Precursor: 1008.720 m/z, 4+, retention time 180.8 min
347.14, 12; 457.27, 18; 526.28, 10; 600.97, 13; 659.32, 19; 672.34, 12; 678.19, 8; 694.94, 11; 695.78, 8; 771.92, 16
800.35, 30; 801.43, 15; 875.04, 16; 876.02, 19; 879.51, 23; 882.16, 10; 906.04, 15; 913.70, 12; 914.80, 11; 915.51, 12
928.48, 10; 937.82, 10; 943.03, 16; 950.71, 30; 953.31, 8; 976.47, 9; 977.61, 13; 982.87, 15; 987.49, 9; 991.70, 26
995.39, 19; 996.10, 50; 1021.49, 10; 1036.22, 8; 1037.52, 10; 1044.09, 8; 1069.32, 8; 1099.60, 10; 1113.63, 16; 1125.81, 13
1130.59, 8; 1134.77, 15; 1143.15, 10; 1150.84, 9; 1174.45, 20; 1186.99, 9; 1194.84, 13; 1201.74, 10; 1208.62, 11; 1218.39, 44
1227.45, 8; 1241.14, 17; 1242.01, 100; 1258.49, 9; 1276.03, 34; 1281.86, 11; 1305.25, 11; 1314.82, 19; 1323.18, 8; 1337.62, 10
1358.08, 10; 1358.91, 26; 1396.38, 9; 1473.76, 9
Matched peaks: {"y(3) +ATR": 347.14, "y(6) +AEM": 678.19, "y(9) +TEE": 1037.52, "y(20)²⁺": 1143.15, "y(22)²⁺ +ET": 1258.49, "y(24)²⁺ +AE": 1358.08, "b(4)": 672.34, "b(5) +Q": 800.35, "b(6) +L": 913.70, "b(9) +SSM": 1218.39, "b(5) iso1": 801.43}
Candidate: [+229.1629]-LVETQLSSMVAEETAQVDYYTAQGLTEEAEMATR with a calcium ion in place of two protons (+37.947 Da); the site is not settled (40%)

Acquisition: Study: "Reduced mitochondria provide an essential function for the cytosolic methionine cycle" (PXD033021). Taxon: Paratrimastix pyriformis. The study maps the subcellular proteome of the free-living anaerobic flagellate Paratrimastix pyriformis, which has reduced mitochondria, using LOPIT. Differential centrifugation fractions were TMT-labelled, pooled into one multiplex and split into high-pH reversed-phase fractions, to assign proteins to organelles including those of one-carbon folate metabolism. The sample: material: cells; tmt channels: differential centrifugation subcellular fractions (LOPIT). Peptides were produced with trypsin as the protease. Spectra were acquired by CID fragmentation; the instrument was Orbitrap Fusion. Low-resolution MS/MS; allow 0.5 m/z on fragment masses.